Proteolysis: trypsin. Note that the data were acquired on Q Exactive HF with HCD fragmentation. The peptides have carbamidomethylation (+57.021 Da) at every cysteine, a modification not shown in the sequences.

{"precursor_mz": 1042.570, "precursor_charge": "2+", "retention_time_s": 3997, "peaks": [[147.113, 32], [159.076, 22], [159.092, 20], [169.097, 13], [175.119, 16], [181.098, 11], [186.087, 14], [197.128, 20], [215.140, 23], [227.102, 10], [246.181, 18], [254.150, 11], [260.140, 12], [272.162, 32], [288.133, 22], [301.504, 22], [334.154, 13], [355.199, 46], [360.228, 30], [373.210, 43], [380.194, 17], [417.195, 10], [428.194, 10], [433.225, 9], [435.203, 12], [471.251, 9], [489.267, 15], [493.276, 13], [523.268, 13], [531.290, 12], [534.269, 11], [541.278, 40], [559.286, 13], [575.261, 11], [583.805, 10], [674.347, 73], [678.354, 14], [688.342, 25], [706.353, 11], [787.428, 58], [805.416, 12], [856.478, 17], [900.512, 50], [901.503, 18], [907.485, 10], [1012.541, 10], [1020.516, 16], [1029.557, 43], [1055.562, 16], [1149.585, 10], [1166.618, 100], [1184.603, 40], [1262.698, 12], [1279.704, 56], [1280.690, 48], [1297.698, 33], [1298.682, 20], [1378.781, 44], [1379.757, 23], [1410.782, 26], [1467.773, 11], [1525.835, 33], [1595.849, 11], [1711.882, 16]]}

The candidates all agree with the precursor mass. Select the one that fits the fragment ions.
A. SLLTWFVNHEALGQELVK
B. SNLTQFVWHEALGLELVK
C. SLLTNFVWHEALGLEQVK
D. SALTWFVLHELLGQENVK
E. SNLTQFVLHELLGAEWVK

The answer is D. The matched b and y ions number 2 for A, 2 for B, 2 for C, 26 for D and 2 for E.

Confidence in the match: 99%
Ion assignments: 147.113 is y1, 159.076 is b2, 159.092 is imm. W, 186.087 is internal-GQ, 197.128 is internal-LT-H2O, 215.140 is internal-LT, 246.181 is y2, 254.150 is b3-H2O, 260.140 is internal-TW-CO, 272.162 is b3, 288.133 is internal-TW, 334.154 is internal-WF, 355.199 is b4-H2O, 360.228 is y3, 373.210 is b4, 380.194 is internal-LHE, 417.195 is internal-TWF-H2O, 433.225 is internal-WFV, 435.203 is internal-TWF, 471.251 is y4-H2O, 489.267 is y4, 493.276 is internal-LHEL, 531.290 is a5, 534.269 is internal-TWFV, 541.278 is b5-H2O, 559.286 is b5, 583.805 is y10++, 674.347 is y6, 688.342 is b6-H2O, 706.353 is b6, 787.428 is y7, 805.416 is b7, 856.478 is y14++, 900.512 is y8, 1012.541 is y9-NH3, 1029.557 is y9, 1055.562 is b9, 1149.585 is y10-NH3, 1166.618 is y10, 1184.603 is b10, 1262.698 is y11-NH3, 1279.704 is y11, 1297.698 is b11, 1378.781 is y12, 1410.782 is b12, 1467.773 is b13, 1525.835 is y13, 1595.849 is b14